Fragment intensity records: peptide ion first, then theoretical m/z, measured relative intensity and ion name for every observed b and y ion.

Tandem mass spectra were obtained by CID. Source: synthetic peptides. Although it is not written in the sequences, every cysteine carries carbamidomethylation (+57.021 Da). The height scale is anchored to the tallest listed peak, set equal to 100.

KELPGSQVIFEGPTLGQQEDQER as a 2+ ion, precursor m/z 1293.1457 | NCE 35
432.22; 12 (y3)
547.25; 7 (y4)
612.34; 2 (b6)
676.29; 4 (y5)
740.39; 4 (b7)
804.35; 6 (y6)
839.46; 9 (b8)
932.41; 3 (y7)
952.55; 18 (b9)
989.43; 45 (y8)
1099.61; 18 (b10)
1102.51; 10 (y9)
1108.03; 47 (y20^2)
1164.58; 19 (y21^2)
1203.56; 3 (y10)
1228.66; 38 (b11)
1300.61; 20 (y11)
1357.63; 100 (y12)
1483.78; 4 (b14)
1486.68; 29 (y13)
1596.86; 15 (b15)
1633.75; 65 (y14)
1653.88; 2 (b16)
1746.83; 31 (y15)
1781.94; 3 (b17)
1845.90; 11 (y16)
1910.00; 2 (b18)
1973.96; 3 (y17)

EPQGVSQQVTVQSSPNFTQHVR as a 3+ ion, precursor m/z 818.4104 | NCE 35
394.21; 8 (y6^2)
499.76; 2 (y8^2)
543.28; 1 (y9^2)
586.79; 3 (y10^2)
650.82; 3 (y11^2)
700.36; 2 (y12^2)
750.88; 6 (y13^2)
787.42; 1 (y6)
800.42; 13 (y14^2)
864.44; 5 (y15^2)
928.47; 5 (y16^2)
971.99; 100 (y17^2)
998.52; 3 (y8)
1050.04; 10 (y19^2)
1114.06; 1 (y20^2)

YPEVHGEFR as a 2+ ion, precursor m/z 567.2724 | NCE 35
175.12; 5 (y1)
261.12; 13 (b2)
322.19; 38 (y2)
323.16; 12 (y5^2)
342.16; 1 (b6^2)
372.69; 4 (y6^2)
390.17; 19 (b3)
437.21; 22 (y7^2)
451.23; 8 (y3)
485.74; 100 (y8^2)
489.23; 18 (b4)
508.25; 34 (y4)
626.29; 18 (b5)
645.31; 60 (y5)
683.31; 5 (b6)
744.38; 27 (y6)
812.36; 33 (b7)
873.42; 65 (y7)
959.43; 10 (b8)
970.47; 4 (y8)

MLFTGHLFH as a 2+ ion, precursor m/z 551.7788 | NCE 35
156.08; 3 (y1)
245.13; 27 (b2)
303.15; 9 (y2)
305.66; 2 (y5^2)
356.18; 3 (y6^2)
392.20; 14 (b3)
416.23; 9 (y3)
429.72; 100 (y7^2)
474.24; 3 (b8^2)
486.26; 19 (y8^2)
493.25; 7 (b4)
610.31; 32 (y5)
687.33; 6 (b6)
711.36; 50 (y6)
800.41; 8 (b7)
858.43; 85 (y7)
947.48; 23 (b8)
971.51; 7 (y8)

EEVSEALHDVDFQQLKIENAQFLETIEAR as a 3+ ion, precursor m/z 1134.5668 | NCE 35
358.16; 2 (b3)
375.20; 4 (y3)
488.28; 3 (y4)
489.77; 1 (y8^2)
574.24; 2 (b5)
589.33; 16 (y5)
612.77; 2 (b11^2)
645.27; 5 (b6)
646.34; 2 (y11^2)
686.31; 3 (b12^2)
718.37; 16 (y6)
750.34; 5 (b13^2)
758.36; 6 (b7)
767.40; 2 (y13^2)
814.37; 9 (b14^2)
831.46; 54 (y7)
870.91; 8 (b15^2)
887.99; 12 (y15^2)
895.42; 15 (b8)
934.95; 6 (b16^2)
952.02; 7 (y16^2)
978.53; 39 (y8)
991.50; 31 (b17^2)
1010.44; 18 (b9)
1016.05; 24 (y17^2)
1056.02; 13 (b18^2)
1089.58; 91 (y18^2)
1106.58; 43 (y9)
1109.51; 21 (b10)
1113.04; 15 (b19^2)
1147.09; 10 (y19^2)
1148.56; 4 (b20^2)
1177.62; 39 (y10)
1196.63; 32 (y20^2)
1212.59; 8 (b21^2)
1224.54; 39 (b11)
1254.14; 55 (y21^2)
1286.12; 4 (b22^2)
1291.66; 42 (y11)
1322.67; 100 (y22^2)
1342.66; 3 (b23^2)
1371.61; 20 (b12)
1379.21; 39 (y23^2)
1407.19; 6 (b24^2)
1414.73; 37 (y24^2)
1420.71; 61 (y12)
1457.71; 4 (b25^2)
1479.25; 10 (y25^2)
1499.66; 17 (b13)
1514.25; 3 (b26^2)
1522.77; 18 (y26^2)
1533.79; 51 (y13)
1572.30; 2 (y27^2)
1578.77; 12 (b27^2)
1614.29; 3 (b28^2)
1627.72; 14 (b14)
1661.89; 14 (y14)
1740.81; 21 (b15)
1774.97; 5 (y15)
1868.90; 3 (b16)
1903.03; 1 (y16)

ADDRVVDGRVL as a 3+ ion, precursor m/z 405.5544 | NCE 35
132.10; 2 (y1)
187.07; 11 (b2)
279.14; 13 (b5^2)
280.16; 6 (y5^2)
328.67; 44 (b6^2)
329.70; 20 (y6^2)
386.19; 11 (b7^2)
387.27; 9 (y3)
444.29; 14 (y4)
457.28; 4 (y8^2)
458.20; 3 (b4)
514.80; 78 (y9^2)
542.28; 5 (b10^2)
557.27; 23 (b5)
559.32; 100 (y5)
572.31; 21 (y10^2)
656.34; 3 (b6)
658.39; 6 (y6)

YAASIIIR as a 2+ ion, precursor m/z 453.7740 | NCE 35
175.12; 5 (y1)
235.11; 52 (b2)
288.20; 8 (y2)
306.14; 14 (b3)
336.72; 2 (y6^2)
393.18; 7 (b4)
401.29; 30 (y3)
506.26; 8 (b5)
514.37; 17 (y4)
601.40; 34 (y5)
619.34; 3 (b6)
672.44; 100 (y6)
732.43; 2 (b7)
743.48; 8 (y7)

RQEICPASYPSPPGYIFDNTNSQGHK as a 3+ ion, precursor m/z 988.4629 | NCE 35
414.21; 1 (b3)
443.21; 2 (y8^2)
471.73; 1 (b8^2)
527.29; 3 (b4)
553.26; 1 (b9^2)
556.28; 2 (y5)
574.26; 2 (y10^2)
601.78; 1 (b10^2)
630.80; 2 (y11^2)
670.33; 2 (y6)
687.32; 10 (b5)
693.83; 1 (b12^2)
712.33; 2 (y12^2)
770.86; 1 (b14^2)
771.37; 4 (y7)
789.37; 2 (y14^2)
837.90; 100 (y15^2)
852.40; 6 (b15^2)
855.41; 6 (b7)
881.41; 2 (y16^2)
885.42; 11 (y8)
908.94; 9 (b16^2)
929.94; 38 (y17^2)
942.45; 13 (b8)
1000.44; 5 (y9)
1011.47; 10 (y18^2)
1039.99; 2 (b18^2)
1054.99; 3 (y19^2)
1097.01; 2 (b19^2)
1105.51; 39 (b9)
1139.03; 5 (y21^2)
1147.51; 13 (y10)
1204.55; 2 (b21^2)
1219.05; 2 (y22^2)
1260.60; 7 (y11)
1289.59; 35 (b11)
1312.10; 2 (b23^2)
1386.65; 2 (b12)
1409.14; 4 (b25^2)
1423.66; 2 (y12)
1480.68; 2 (y13)
1577.73; 6 (y14)
1674.79; 5 (y15)
1761.82; 2 (y16)
1816.87; 1 (b16)
1858.87; 3 (y17)